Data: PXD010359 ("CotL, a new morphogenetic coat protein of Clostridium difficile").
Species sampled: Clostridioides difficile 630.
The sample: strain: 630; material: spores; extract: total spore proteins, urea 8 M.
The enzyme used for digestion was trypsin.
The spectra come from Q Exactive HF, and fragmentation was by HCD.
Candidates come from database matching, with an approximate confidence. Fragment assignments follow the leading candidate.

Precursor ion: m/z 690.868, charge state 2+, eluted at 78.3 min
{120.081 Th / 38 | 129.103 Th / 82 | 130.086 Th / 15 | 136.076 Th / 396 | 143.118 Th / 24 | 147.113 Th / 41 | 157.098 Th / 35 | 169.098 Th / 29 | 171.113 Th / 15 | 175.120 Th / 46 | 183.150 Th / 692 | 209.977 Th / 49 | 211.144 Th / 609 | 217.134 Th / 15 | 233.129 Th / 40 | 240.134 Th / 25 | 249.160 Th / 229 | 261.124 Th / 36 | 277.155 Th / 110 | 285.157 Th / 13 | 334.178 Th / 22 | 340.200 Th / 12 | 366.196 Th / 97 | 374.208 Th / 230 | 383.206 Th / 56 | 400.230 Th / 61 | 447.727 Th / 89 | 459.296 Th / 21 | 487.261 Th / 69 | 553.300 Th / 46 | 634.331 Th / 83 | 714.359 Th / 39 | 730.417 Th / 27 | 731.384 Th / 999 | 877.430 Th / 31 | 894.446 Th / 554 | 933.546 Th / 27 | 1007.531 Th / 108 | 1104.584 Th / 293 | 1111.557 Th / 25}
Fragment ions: [(175.12, "y1 +R"), (400.23, "y3 +PQ"), (487.26, "y4 +S"), (634.33, "y5 +F"), (731.38, "y6 +P"), (366.20, "y6 2+"), (894.45, "y7 +Y"), (447.73, "y7 2+"), (1007.53, "y8 +I"), (1104.58, "y9 +P"), (277.16, "b2 +LY"), (374.21, "b3 +P"), (383.21, "y3-NH3"), (714.36, "y6-NH3"), (249.16, "a2"), (183.15, "int. PI-CO"), (211.14, "int. PI"), (233.13, "int. YP-CO"), (261.12, "int. YP"), (120.08, "imm F"), (136.08, "imm Y")]
Candidate peptides:
1) LYPIYPFSPQR	almost certain, 99%
Molecular formula: C68H97N15O16; Calculated monoisotopic mass: 1379.7238 Da; Share of listed intensity explained: 90%; Cleavages seen: 8 of 10; Protein: Transcriptional regulator, RmlC-type (CD630_11220, Q18AY1); Residues: 94-104; Neutral mass: 1379.721 Da; Order taken from the database: L1-Y2, P9-Q10